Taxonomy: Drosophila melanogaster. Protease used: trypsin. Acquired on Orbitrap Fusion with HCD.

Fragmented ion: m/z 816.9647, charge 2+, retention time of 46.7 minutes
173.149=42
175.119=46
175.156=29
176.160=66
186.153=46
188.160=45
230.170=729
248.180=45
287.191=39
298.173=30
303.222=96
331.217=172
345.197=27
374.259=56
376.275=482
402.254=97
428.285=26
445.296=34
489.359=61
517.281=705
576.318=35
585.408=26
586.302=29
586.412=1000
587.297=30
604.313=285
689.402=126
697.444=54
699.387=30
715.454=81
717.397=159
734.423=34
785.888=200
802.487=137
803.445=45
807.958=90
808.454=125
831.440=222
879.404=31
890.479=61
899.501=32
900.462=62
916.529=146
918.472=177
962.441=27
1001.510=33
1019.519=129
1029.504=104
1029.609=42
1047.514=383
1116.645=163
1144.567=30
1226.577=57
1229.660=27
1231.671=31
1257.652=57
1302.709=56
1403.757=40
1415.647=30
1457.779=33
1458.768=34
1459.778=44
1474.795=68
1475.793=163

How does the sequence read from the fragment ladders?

A precursor at m/z 816.9647 with charge 2+ means a neutral mass of 1631.915 Da.

y ladder from the C-terminus, baseline water + proton = 19.018:
y1 376.275: +357.257 = K(+229.16)
y2 489.359: +113.084 = L/I
y3 586.412: +97.053 = P
y4 715.454: +129.042 = E
y5 802.487: +87.033 = S
y6 916.529: +114.042 = N
y7 1029.609: +113.080 = L/I
y8 1116.645: +87.036 = S
y9 1231.671: +115.026 = D
y10 1302.709: +71.038 = A
What remains between the final y ion and the whole peptide (MH+)? 330.21 = T with the terminal +229.16

In the b series, reading runs from the N-terminus and begins at a proton (1.007):
b1 331.217: +330.210 = T with the terminal +229.16
b2 402.254: +71.037 = A
b3 517.281: +115.027 = D
b4 604.313: +87.032 = S
b5 717.397: +113.084 = L/I
b6 831.440: +114.043 = N
b7 918.472: +87.032 = S
b8 1047.514: +129.042 = E
b9 1144.567: +97.053 = P
b10 1257.652: +113.085 = L/I
Going from the last b ion to the whole peptide (MH+ minus water): 357.26 = K(+229.16)

The spectrum matches (+229.16)-TADSLNSEPLK(+229.16), whose calculated mass is 1631.914 Da. The mass differences alone cannot distinguish L from I.

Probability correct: 99%
Annotation: y1 (376.28); y2 (489.36); y3 (586.41); y4 (715.45); y5 (802.49); y6 (916.53); y7 (1029.61); y8 (1116.65); y9 (1231.67); y10 (1302.71); b1 (331.22); b2 (402.25); b3 (517.28); b4 (604.31); b5 (717.40); b6 (831.44); b7 (918.47); b8 (1047.51); b9 (1144.57); b10 (1257.65); y4-H2O (697.44); y6-NH3 (899.50); b4-H2O (586.30); b5-H2O (699.39); b7-H2O (900.46); b8-H2O (1029.50); a1 (303.22); a2 (374.26); a4 (576.32); a5 (689.40); a6 (803.45); a7 (890.48); a8 (1019.52); a10 (1229.66); precursor-H2O^2 (807.96); precursor-NH3^2 (808.45); intact tag (230.17)